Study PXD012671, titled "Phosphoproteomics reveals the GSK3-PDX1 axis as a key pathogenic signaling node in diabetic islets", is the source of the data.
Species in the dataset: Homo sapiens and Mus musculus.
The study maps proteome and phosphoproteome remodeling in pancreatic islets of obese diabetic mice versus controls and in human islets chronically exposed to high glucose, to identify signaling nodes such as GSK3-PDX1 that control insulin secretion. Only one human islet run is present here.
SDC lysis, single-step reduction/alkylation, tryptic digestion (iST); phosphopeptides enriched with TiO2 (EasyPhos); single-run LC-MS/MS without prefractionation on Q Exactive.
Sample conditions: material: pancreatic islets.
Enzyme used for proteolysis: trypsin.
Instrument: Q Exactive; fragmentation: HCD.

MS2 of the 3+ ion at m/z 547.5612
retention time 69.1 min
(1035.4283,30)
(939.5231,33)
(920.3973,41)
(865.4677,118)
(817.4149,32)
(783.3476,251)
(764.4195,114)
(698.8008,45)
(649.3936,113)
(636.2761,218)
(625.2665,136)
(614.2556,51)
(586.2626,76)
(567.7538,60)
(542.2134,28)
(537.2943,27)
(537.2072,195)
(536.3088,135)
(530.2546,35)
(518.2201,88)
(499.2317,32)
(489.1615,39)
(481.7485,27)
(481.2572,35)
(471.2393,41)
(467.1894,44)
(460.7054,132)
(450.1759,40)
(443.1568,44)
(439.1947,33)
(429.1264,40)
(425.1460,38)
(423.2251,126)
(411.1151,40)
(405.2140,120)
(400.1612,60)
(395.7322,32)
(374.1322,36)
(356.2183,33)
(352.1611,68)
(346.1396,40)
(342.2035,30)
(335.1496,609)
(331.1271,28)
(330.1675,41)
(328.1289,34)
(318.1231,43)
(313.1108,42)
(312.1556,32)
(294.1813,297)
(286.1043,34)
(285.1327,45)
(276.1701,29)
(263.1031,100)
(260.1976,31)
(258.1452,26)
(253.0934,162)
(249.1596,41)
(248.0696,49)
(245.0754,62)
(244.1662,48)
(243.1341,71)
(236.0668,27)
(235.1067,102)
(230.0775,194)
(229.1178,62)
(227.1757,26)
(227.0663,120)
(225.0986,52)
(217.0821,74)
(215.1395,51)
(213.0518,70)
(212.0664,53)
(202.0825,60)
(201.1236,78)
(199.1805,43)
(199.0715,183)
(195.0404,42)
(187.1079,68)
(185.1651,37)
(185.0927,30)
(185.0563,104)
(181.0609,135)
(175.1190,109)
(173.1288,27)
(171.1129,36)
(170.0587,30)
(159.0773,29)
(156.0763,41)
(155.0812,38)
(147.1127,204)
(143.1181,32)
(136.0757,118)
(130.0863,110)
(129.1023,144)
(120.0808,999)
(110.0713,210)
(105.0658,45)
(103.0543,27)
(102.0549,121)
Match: EDFDVDHFVSDC(cam)R [99%]
Calculated mass: 1639.6573 Da; Mass error: +2.7 ppm; Share of listed intensity explained: 50%; Bond coverage: 11 of 12; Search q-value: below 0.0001; Order not shown by the fragments: E1-D2
Peaks accounted for: imm(F) at 120.0808; y2 at 335.1496; y6 at 783.3476; y5 at 636.2761; imm(H) at 110.0713; y4 at 537.2072; internal DH at 253.0934; y10²⁺ at 625.2665; y7²⁺ at 460.7054; a1 at 102.0549; b2-H2O at 227.0663; y1 at 175.1190; internal DF-CO at 235.1067; internal DF at 263.1031; y8²⁺ at 518.2201; a2 at 217.0821; internal VDH at 352.1611; internal VS at 187.1079; b2 at 245.0754; y9²⁺ at 567.7538; internal DHF at 400.1612; internal DH-CO at 225.0986; y11²⁺ at 698.8008; internal HF at 285.1327; internal DVDH at 467.1894; y2-NH3 at 318.1231; y7 at 920.3973; y3 at 450.1759; b4-H2O at 489.1615; b3-H2O at 374.1322; internal VDHF at 499.2317; y8 at 1035.4283